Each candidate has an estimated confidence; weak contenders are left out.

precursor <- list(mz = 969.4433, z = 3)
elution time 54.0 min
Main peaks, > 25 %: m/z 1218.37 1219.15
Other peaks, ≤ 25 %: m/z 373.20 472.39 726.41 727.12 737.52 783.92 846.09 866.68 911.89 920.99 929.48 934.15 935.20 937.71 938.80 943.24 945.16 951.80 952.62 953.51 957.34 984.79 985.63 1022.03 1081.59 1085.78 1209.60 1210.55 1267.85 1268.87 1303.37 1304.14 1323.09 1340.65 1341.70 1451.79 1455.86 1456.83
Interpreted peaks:
373.20: b(4)
472.39: b(5)
726.41: y(14)++
737.52: y(6)
783.92: y(15)++
937.71: y(18)++
952.62: y(9)
953.51: y(9) isotope
1081.59: y(10)
1085.78: b(22)++
1218.37: y(23)++
1267.85: y(24)++
1303.37: y(25)++
1340.65: b(13)
1451.79: y(14)
1455.86: b(14)
1456.83: b(14) isotope
Interpretation: SDVAVPLTLHGYSDPGSEESGADC[+71.0371]SVSR - 35%; or something unlisted - 65%
Precursor neutral mass: 2905.308 Da

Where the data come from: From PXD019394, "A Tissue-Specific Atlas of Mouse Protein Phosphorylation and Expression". The sample derives from Mus musculus. Experimental condition: run type: fraction series; material: brain; extract: whole proteome, in-gel tryptic digest; fraction: 11. Protein digestion was performed with trypsin. Acquisition details: instrument LTQ Orbitrap, fragmentation CID. Fragment tolerance: 0.5 m/z.